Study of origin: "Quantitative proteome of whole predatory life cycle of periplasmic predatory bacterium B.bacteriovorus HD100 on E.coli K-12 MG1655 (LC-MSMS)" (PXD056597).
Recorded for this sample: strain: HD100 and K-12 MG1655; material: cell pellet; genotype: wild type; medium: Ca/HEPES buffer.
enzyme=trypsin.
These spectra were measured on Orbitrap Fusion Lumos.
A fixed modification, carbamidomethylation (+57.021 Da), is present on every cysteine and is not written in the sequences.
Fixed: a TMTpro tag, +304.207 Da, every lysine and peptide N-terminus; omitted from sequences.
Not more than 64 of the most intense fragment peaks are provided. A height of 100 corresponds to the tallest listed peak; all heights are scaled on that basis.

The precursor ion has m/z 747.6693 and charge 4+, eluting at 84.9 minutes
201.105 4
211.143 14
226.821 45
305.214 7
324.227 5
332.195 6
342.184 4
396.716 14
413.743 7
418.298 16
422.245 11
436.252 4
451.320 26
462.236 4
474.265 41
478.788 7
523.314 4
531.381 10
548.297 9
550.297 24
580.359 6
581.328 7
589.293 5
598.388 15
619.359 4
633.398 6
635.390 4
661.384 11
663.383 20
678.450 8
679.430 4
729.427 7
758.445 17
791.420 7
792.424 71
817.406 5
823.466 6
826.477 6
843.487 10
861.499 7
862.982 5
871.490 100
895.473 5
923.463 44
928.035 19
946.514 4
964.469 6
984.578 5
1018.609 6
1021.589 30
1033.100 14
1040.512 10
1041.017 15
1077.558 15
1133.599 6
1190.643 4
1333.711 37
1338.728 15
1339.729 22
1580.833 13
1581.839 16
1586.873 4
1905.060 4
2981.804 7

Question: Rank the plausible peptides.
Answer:
#1 MNIEMPILPENLNRPEIVEK: high

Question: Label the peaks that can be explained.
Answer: y12^2 = 871.490, b4 = 792.424, b5 = 923.463, y1 = 451.320, b2 = 550.297, b3 = 663.383, y13^2 = 928.035, y10^2 = 758.445, PI internal = 211.143, y15^2 = 1033.100, intact tag = 305.214, y12^3 = 581.328, b7 = 1133.599, y2 = 580.359, y6 = 1018.609, y12-NH3^2 = 862.982, a5 = 895.473, y14^2 = 984.578, PIL internal = 324.227, b1 = 436.252, y3 = 679.430, MPI internal = 342.184, a3 = 635.390
Likely interfering peptide: LLFVEDIGER [z=2] - y4 = 474.265, b2 = 531.381, y5 = 589.293, b3 = 678.450, y7 = 817.406, y8 = 964.469, b6 = 1021.589, y9 = 1077.558